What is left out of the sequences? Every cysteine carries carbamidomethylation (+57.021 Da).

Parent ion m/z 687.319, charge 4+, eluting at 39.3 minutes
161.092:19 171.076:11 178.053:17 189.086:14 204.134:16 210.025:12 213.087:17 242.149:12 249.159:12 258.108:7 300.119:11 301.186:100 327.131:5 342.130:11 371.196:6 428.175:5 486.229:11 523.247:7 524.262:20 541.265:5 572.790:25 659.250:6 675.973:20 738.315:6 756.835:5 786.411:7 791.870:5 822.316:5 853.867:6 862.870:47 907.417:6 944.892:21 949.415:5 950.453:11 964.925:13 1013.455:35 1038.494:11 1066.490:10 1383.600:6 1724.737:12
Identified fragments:
m/z 204.13: y2+
m/z 301.19: y3+
m/z 786.41: y7+
m/z 1038.49: y9+
m/z 791.87: y14++
m/z 189.09: b2+
m/z 171.08: b2-H2O+
m/z 300.12: b3-H2O+
m/z 428.18: b5-H2O+
m/z 541.27: b6-H2O+
m/z 161.09: a2+
m/z 242.15: internal GAL
m/z 258.11: internal EGA
m/z 342.13: internal PDE
m/z 486.23: internal DDRV
m/z 659.25: internal PDETTD
Peptide call: TSEGALYPDETTDAEKHDDRVDPGK (prob. 0.90)
Modified residues: none
Chemical formula: C114H176N32O47
Bonds covered: 6 of 24
Protein's organism: Salmo salar
Neutral mass: 2745.247 Da
Order taken from the database: T1-S2, E3-T11, T12-K16, H17-D18, D19-D22, G24-K25

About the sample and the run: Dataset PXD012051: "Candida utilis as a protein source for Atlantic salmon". This one is from Salmo salar. Sample conditions: material: blood plasma. The protease here was trypsin. Instrument | Q Exactive.